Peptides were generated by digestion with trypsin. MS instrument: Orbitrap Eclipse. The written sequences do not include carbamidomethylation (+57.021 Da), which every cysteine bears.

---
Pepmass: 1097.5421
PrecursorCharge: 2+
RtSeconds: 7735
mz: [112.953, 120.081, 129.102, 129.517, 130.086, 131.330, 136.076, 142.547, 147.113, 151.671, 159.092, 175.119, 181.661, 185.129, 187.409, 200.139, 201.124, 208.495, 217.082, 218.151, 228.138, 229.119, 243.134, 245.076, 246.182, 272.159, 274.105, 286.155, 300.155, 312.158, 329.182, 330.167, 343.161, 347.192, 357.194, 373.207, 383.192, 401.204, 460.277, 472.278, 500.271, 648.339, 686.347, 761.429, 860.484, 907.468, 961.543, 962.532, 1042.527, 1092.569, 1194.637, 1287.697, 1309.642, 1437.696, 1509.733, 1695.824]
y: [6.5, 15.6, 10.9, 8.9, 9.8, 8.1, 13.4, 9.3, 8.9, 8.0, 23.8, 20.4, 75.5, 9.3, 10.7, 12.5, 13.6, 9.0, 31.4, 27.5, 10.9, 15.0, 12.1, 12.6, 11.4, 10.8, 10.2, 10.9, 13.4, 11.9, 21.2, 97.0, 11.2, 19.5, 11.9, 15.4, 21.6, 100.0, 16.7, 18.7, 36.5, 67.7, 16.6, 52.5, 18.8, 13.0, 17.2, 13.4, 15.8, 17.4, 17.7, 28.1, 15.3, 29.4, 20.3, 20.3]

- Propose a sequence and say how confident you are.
  1. TDLAVWAEDTMTVIGMIEAK: 99%

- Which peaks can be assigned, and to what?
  {"y1-H2O": 129.102, "y1-NH3": 130.086, "y1": 147.113, "imm(W)": 159.092, "int(LA)": 185.129, "y2-H2O": 200.139, "y2-NH3": 201.124, "b2": 217.082, "y2": 218.151, "int(DL)": 229.119, "int(IE)": 243.134, "int(ED)": 245.076, "int(VW)": 286.155, "int(DLA)": 300.155, "b3-H2O": 312.158, "y3-H2O": 329.182, "b3": 330.167, "y3": 347.192, "int(AVW)": 357.194, "a4": 373.207, "b4-H2O": 383.192, "b4": 401.204, "y4": 460.277, "a5": 472.278, "b5": 500.271, "y6": 648.339, "b6": 686.347, "y7": 761.429, "y8": 860.484, "y9": 961.543, "y10": 1092.569, "y13": 1437.696}

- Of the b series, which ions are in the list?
  b2, b3, b4, b5 and b6.

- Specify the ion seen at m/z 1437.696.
  The ion y13 gives the peak at m/z 1437.696; it corresponds to the last 13 residues (EDTMTVIGMIEAK), charge 1+.